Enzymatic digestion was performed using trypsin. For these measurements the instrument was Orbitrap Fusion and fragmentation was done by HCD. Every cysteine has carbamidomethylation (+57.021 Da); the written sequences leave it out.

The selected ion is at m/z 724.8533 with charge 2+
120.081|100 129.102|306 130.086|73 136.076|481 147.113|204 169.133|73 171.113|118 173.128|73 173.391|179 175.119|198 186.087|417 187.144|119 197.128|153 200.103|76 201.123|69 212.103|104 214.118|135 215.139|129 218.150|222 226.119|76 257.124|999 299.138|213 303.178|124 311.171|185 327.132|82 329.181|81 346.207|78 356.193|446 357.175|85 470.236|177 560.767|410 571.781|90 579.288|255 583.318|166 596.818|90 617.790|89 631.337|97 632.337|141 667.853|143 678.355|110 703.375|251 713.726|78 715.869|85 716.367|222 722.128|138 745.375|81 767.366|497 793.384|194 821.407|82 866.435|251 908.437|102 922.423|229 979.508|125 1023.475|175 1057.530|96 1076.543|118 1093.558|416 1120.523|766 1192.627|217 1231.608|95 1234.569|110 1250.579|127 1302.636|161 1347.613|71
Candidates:
  LTNPTEDVFEQR: confident
Modifications: none
Elemental formula: C62H97N17O23
Theoretical neutral mass: 1447.6943 Da
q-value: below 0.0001
Measured neutral mass: 1447.692 Da
Marked peaks:
175.119  y1+
303.178  y2+
579.288  y4+
678.355  y5+
793.384  y6+
922.423  y7+
1023.475  y8+
1120.523  y9+
560.767  y9++
1234.569  y10+
617.790  y10++
215.139  b2+
329.181  b3+
197.128  b2-H2O+
311.171  b3-H2O+
187.144  a2+
120.081  imm. F